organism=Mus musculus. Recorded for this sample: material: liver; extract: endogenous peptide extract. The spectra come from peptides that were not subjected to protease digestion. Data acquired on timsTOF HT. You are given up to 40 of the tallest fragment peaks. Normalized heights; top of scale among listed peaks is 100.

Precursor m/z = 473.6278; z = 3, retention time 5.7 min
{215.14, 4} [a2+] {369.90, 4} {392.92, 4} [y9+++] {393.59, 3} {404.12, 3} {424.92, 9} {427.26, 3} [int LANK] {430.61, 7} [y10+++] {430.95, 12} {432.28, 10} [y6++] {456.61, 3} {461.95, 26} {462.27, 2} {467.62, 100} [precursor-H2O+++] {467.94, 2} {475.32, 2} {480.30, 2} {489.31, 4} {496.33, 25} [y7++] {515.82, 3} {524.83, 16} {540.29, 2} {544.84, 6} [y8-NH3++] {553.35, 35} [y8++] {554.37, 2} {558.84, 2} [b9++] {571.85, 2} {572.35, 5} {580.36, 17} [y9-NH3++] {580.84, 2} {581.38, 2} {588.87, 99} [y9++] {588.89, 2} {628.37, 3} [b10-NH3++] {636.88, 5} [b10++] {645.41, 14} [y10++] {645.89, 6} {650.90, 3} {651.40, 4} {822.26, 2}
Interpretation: ELANKIYKRRK
Confidence: 0.99
PTMs: none
Formula: C63H111N21O16
Monoisotopic mass: 1417.8518 Da
Explained intensity: 73%
Source protein: Farnesyl pyrophosphate synthase (Fdps, Q920E5)
Position in protein: 343-353
Precursor neutral mass: 1417.862 Da